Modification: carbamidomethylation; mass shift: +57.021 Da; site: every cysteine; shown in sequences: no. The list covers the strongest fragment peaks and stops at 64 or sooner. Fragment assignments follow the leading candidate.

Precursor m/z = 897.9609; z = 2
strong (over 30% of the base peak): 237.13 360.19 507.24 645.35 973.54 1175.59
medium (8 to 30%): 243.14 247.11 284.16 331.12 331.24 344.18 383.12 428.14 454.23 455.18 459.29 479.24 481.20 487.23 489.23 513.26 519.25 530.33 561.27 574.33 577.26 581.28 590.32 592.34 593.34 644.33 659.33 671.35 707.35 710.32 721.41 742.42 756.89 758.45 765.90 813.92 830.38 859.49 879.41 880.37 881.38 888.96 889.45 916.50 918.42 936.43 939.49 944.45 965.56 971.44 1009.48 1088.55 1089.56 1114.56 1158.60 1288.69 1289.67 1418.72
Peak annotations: 237.13 a2 | 247.11 b2-18 | 331.12 int DGGT | 331.24 y3 | 344.18 int TLE | 360.19 b3-18 | 459.29 y4 | 489.23 b4-18 | 507.24 b4 | 530.33 y5 | 645.35 y6 | 707.35 b6 | 756.89 y15-18(2+) | 758.45 y7 | 765.90 y15(2+) | 859.49 y8 | 879.41 b8 | 888.96 prec-18(2+) | 889.45 prec-17(2+) | 916.50 y9 | 918.42 b9-18 | 936.43 b9 | 973.54 y10 | 1088.55 y11 | 1089.56 y11 13C | 1175.59 y12 | 1288.69 y13
Peptide call: YTLEISDGGTIN[+0.9840]AQALK
Estimated confidence: near certain, 99%
Mods: deamidation on N12
Chemical formula: C78H127N19O29
Monoisotopic mass: 1793.9047 Da
Precursor mass error: +1.4 ppm
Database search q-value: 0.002
Taxon: Chlamydomonas reinhardtii

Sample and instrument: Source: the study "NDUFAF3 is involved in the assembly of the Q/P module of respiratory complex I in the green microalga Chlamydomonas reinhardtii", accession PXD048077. Sample organism: Chlamydomonas reinhardtii. Sample conditions: material: purified mitochondria; extract: immunoprecipitation eluate. Proteins were digested with trypsin. MS instrument: Q Exactive.